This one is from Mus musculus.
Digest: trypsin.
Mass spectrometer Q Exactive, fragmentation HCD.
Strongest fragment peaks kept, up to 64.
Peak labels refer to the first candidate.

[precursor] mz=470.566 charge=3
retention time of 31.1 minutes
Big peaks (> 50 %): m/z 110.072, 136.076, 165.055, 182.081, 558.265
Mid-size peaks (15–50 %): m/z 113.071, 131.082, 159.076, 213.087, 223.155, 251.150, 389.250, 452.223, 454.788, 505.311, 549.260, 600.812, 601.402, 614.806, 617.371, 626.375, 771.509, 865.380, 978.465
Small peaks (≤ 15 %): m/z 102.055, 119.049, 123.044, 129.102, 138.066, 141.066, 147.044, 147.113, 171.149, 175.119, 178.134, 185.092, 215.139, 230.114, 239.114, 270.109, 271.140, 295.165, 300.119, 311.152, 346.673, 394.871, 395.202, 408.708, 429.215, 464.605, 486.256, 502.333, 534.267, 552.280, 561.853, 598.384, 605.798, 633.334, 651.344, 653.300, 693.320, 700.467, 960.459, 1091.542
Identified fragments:
182.081 → y1
295.165 → y2
251.150 → b2
408.708 → b6^2
452.223 → b7^2
558.265 → b9^2
614.806 → b10^2
549.260 → b9-18^2
605.798 → b10-18^2
223.155 → a2
185.092 → int. SP
213.087 → int. PD
300.119 → int. SPD
110.072 → H immonium
136.076 → Y immonium
Candidate: HLAK(+114.04)DHSPDLY, probability 98%
Modifications: a diglycine remnant of ubiquitin on K4 | Molecular formula: C62H92N18O20 | Cleavages seen: 5 of 10 | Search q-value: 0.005 | From protein: Renin receptor (Atp6ap2, Q9CYN9)